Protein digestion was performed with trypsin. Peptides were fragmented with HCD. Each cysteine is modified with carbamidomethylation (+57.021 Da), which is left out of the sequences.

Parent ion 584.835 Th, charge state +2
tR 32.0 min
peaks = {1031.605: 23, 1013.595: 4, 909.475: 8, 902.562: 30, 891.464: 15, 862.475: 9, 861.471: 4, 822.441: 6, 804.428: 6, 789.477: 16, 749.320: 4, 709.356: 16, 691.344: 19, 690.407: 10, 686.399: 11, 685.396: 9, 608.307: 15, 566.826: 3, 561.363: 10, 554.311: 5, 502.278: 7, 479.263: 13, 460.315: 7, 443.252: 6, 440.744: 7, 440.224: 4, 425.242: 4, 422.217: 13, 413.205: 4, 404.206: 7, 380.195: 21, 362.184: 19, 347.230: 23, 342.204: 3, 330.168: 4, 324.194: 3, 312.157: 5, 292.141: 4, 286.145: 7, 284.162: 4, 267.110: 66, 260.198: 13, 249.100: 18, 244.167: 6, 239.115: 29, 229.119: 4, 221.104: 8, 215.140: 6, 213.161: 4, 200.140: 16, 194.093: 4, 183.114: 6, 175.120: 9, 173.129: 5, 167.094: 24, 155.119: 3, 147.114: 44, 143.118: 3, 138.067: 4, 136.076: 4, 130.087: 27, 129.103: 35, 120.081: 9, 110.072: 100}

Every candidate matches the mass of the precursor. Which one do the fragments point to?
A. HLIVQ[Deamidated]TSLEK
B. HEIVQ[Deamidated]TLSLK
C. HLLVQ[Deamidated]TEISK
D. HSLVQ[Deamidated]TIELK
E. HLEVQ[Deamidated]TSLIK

B, namely HEIVQ[Deamidated]TLSLK.

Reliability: almost certain, 99%
Annotated peaks:
110.072,imm H
267.110,b2
147.114,y1
129.103,y1-H2O
902.562,y8
239.115,a2
130.087,y1-NH3
1031.605,y9
347.230,y3
380.195,b3
362.184,b3-H2O
691.344,b6-H2O
249.100,b2-H2O
709.356,b6
789.477,y7
608.307,b5
891.464,b8-H2O
260.198,y2
479.263,b4
561.363,y5
690.407,y6
909.475,b8
460.315,y4
822.441,b7
804.428,b7-H2O
215.140,internal TL
443.252,internal IVQ[Deamidated]T
312.157,internal VQ[Deamidated]T-H2O
330.168,internal VQ[Deamidated]T
213.161,internal IV
229.119,internal VQ[Deamidated]
1013.595,y9-H2O
342.204,internal EIV
324.194,internal EIV-H2O